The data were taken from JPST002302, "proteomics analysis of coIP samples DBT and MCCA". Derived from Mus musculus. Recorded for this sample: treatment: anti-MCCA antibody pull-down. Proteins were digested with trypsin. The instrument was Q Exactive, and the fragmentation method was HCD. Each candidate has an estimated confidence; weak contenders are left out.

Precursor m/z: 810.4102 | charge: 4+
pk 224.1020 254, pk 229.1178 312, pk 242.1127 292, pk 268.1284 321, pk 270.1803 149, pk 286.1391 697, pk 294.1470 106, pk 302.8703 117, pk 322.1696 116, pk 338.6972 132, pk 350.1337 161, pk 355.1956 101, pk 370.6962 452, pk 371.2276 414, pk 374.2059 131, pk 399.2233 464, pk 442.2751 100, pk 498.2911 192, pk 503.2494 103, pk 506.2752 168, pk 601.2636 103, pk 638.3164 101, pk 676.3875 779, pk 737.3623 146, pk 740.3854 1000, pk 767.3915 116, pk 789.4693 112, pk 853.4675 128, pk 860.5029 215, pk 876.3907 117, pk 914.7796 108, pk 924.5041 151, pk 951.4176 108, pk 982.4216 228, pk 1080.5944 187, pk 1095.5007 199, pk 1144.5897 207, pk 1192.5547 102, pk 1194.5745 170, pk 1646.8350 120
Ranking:
  (+26)-TTGIVLDSGDGVTHNVPIYEGYALPHAIM(ox)R [tentative, 40%]
  none of these [tentative, 60%]
What each peak is:
* 229.1178 = b(2)
* 268.1284 = b(3)-H2O
* 270.1803 = int(GIV)
* 286.1391 = b(3)
* 322.1696 = y(5)++
* 338.6972 = y(6)-CH4SO++
* 350.1337 = int(YEG)
* 370.6962 = y(6)++
* 371.2276 = a(4)
* 374.2059 = int(PIY)
* 399.2233 = b(4)
* 442.2751 = y(4)-CH4SO
* 498.2911 = b(5)
* 503.2494 = int(PIYE)
* 506.2752 = y(4)
* 676.3875 = y(6)-CH4SO
* 740.3854 = y(6)
* 789.4693 = y(7)-CH4SO
* 853.4675 = y(7)
* 860.5029 = y(8)-CH4SO
* 924.5041 = y(8)
* 1080.5944 = y(10)-CH4SO
* 1144.5897 = y(10)
* 1646.8350 = y(14)